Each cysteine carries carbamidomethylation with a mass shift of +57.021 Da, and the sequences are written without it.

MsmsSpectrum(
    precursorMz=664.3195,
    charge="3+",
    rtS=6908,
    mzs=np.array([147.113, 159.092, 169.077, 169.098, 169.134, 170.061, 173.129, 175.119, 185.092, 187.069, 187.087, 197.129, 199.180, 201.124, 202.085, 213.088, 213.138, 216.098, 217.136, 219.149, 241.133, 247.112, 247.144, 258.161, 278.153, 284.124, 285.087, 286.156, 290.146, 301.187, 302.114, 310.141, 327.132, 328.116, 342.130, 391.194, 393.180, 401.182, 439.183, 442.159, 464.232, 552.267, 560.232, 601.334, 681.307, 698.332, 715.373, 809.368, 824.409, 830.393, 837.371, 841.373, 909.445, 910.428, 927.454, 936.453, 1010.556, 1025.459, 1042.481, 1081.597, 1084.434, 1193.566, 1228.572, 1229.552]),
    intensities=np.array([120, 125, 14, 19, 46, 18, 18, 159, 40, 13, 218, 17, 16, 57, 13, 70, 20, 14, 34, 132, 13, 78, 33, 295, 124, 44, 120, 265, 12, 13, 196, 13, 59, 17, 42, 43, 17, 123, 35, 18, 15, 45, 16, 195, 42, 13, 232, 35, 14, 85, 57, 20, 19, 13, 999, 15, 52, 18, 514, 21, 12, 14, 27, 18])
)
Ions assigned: immonium W (159.092), y1 (175.119), int. DP-28 (185.092), int. DP (213.088), int. VW-28 (258.161), int. VW (286.156), y2 (290.146), int. WD (302.114), int. PDN (327.132), int. DPD (328.116), y3 (391.194), int. VWD (401.182), int. DPDN (442.159), y8(2+) (464.232), y5 (601.334), y6 (715.373), y7 (830.393), y8-18 (909.445), y8-17 (910.428), y8 (927.454), y9-17 (1025.459), y9 (1042.481), y10 (1228.572)
Candidate: KM[Oxidation]EMKVWDPDNPLTDR 55%; or KMEM[Oxidation]KVWDPDNPLTDR 45%
Source protein: Metastasis-associated protein MTA2 (MTA2, O94776)
Protein positions: 173-188
Taxon: Homo sapiens
Observed mass: 1989.937 Da

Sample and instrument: The sample originates from Homo sapiens. Recorded for this sample: material: cell line; strain: CAOV3. Fragmentation = HCD.